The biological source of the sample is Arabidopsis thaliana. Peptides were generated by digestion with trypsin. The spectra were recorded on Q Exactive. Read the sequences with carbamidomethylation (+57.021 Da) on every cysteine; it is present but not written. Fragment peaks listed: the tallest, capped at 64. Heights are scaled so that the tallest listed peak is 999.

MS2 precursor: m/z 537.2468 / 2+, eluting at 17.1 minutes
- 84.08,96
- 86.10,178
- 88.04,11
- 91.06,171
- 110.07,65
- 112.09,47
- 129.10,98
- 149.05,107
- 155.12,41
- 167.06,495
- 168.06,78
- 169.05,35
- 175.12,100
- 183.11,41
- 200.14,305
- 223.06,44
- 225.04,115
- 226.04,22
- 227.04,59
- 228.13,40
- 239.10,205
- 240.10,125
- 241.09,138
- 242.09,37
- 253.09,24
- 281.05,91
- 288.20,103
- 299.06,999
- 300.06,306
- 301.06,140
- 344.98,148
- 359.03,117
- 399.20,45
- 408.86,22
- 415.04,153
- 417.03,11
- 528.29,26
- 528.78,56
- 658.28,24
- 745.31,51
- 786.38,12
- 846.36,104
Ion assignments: a2 (200.14), imm L/I (86.10), y8 (846.36), y1-H2O (129.10), imm K-NH3 (84.08), imm H (110.07), y7 (745.31), y3 (399.20), b2 (228.13), y6 (658.28), imm D (88.04)
Plausible peptides:
1) NLTSSGDHDK [0.90]
Mods: none | Elemental formula: C42H68N14O19 | Monoisotopic mass: 1072.4785 Da